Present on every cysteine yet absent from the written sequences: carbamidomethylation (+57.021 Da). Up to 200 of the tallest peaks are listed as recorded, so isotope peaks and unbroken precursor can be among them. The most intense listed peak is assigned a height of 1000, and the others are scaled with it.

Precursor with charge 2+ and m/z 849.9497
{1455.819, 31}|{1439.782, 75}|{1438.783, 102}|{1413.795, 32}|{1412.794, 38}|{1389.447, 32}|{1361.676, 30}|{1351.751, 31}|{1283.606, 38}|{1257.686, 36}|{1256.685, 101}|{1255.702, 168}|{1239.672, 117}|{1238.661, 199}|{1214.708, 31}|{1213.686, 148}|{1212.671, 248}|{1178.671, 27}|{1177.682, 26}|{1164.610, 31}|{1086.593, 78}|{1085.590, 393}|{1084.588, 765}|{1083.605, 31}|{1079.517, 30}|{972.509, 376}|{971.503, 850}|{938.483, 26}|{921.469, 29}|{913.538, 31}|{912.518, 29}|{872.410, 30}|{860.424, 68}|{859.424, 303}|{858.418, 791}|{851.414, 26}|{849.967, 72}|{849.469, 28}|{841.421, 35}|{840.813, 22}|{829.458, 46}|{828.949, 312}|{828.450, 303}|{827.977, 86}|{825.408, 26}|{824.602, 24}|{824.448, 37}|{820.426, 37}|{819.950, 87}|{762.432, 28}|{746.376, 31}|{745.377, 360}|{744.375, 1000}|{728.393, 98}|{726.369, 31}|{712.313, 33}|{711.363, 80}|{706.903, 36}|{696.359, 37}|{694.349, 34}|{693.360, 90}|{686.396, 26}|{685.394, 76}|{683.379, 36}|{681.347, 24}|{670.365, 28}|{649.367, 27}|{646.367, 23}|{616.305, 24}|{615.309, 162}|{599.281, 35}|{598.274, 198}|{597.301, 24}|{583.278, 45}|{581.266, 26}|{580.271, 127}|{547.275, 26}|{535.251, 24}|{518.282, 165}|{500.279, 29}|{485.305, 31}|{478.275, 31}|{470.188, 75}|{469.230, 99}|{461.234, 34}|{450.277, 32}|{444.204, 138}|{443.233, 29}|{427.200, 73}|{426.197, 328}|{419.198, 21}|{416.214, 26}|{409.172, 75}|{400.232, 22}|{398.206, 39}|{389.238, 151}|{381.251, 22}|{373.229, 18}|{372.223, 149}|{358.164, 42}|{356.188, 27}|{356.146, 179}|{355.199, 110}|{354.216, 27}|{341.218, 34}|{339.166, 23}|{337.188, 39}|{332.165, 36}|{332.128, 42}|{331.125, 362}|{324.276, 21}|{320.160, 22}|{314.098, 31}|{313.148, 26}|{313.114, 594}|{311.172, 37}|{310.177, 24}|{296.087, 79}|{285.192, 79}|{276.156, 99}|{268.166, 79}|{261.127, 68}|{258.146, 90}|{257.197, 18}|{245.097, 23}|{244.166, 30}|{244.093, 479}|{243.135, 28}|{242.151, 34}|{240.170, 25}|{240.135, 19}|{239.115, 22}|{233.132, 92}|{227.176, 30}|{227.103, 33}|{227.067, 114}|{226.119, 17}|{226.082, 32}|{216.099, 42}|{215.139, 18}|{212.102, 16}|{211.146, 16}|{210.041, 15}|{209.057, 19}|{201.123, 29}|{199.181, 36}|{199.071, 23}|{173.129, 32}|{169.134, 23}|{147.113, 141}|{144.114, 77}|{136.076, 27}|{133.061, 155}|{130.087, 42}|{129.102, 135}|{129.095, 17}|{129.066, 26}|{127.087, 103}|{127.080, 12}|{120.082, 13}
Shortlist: {"DQSLK[Carbamyl]ILNPEEIEK": "99%"}
Formula: C73H123N19O27; Calculated mass: 1697.8836 Da; Mass error: +0.7 ppm; Protein: Proteasome subunit alpha type-7 (PSMA7, O14818)
Assigned peaks: y1-H2O (129.102), y1-NH3 (130.087), y1 (147.113), int. SL-CO (173.129), int. IL-CO (199.181), int. SL (201.123), int. NP (212.102), int. EI-CO (215.139), a2 (216.099), b2-H2O (226.082), b2-NH3 (227.067), int. PE (227.103), int. IL (227.176), int. EI (243.135), b2 (244.093), b2 isotope (245.097), int. LK[Carbamyl]-CO (257.197), y2-H2O (258.146), y2 (276.156), int. LK[Carbamyl] (285.192), b3-H2O (313.114), b3-NH3 (314.098), b3 (331.125), b3 isotope (332.128), int. ILN (341.218), int. SLK[Carbamyl]-H2O (354.216), int. PEE (356.146), int. SLK[Carbamyl] (372.223), int. SLK[Carbamyl] isotope (373.229), y3 (389.238), a4 (416.214), b4-H2O (426.197), b4-H2O isotope (427.200), b4 (444.204), int. PEEI (469.230), int. NPEE (470.188), int. SLK[Carbamyl]I (485.305), int. QSLK[Carbamyl] (500.279), y4 (518.282), b5-H2O (597.301), int. PEEIE (598.274), int. PEEIE isotope (599.281), b5 (615.309), b6-NH3 (711.363), y6-H2O (726.369), b6 (728.393), y6 (744.375), y6 isotope (745.377), y6 2nd isotope (746.376), b7-NH3 (824.448), y7 (858.418), y7 isotope (859.424), y7 2nd isotope (860.424), y8 (971.503), y8 isotope (972.509), y9 (1084.588), y9 isotope (1085.590), y9 2nd isotope (1086.593), y10-NH3 (1238.661), y10-NH3 isotope (1239.672), y11-NH3 (1351.751), y12-NH3 (1438.783), y12-NH3 isotope (1439.782)

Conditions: Derived from Homo sapiens. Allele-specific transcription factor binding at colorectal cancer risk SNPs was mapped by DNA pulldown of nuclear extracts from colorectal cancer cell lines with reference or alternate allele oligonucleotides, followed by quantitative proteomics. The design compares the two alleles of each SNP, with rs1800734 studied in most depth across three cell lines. Conditions of this sample: strain: LoVo. Digestion enzyme: trypsin. MS/MS fragmentation: HCD.